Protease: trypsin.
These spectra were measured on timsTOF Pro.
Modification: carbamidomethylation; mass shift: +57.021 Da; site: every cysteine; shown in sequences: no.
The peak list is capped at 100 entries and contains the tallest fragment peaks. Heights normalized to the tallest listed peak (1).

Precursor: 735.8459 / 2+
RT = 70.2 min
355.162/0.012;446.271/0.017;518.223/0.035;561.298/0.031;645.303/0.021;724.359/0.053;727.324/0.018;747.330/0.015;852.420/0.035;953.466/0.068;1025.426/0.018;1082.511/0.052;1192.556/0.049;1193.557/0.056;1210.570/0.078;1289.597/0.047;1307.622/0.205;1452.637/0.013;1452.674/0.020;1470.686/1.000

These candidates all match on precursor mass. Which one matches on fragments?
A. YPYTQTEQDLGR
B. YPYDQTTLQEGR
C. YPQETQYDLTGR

C.

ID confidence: 0.99
Peak identities: 446.271 is y4, 561.298 is y5, 724.359 is y6, 852.420 is y7, 953.466 is y8, 1082.511 is y9, 1210.570 is y10, 1307.622 is y11, 518.223 is b4, 747.330 is b6, 1025.426 is b8, 1192.556 is y10-18, 645.303 is y11-18^2+, 1470.686 is precursor, 355.162 is int. PQE, 1193.557 is y10-18 M+1